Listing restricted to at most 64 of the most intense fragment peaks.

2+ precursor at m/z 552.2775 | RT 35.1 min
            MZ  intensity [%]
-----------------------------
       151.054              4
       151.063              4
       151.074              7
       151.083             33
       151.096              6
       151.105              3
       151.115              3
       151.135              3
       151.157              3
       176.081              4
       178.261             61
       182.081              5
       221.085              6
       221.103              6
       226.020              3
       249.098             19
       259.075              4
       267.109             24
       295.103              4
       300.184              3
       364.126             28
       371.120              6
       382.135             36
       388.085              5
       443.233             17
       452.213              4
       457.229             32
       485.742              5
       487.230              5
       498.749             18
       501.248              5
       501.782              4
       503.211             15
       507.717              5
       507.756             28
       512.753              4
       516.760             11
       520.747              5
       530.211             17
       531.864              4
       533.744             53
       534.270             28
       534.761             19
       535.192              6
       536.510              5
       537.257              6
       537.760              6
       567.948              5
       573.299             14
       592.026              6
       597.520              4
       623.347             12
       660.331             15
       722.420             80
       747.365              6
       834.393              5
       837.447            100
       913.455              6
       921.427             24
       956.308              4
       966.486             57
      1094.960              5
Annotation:
y5: 623.35
y6 +V: 722.42
y7 +D: 837.45
y8 +E: 966.49
b2 +HE: 267.11
b3 +D: 382.14
b7: 913.46
b7 2+: 457.23
b8 2+ +T: 507.76
b2-H2O: 249.10
b3-H2O: 364.13
b8-H2O 2+: 498.75
Best hit: HEDVRLYTA (99%)
Modified residues: none
Chemical formula: C48H74N14O16
Calculated mass: 1102.5407 Da
Precursor mass error: -0.2 ppm
Bonds covered: 6 of 8
Organism: Homo sapiens
Precursor neutral mass: 1102.540 Da
Order taken from the database: R5-Y7

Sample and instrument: organism=Homo sapiens. The sample: material: brain tumor tissue; clinical group: medulloblastoma; extract: HLA class I immunoprecipitation (W6/32). Proteolytic digestion was not part of the sample preparation. Setup: Orbitrap Fusion Lumos, CID.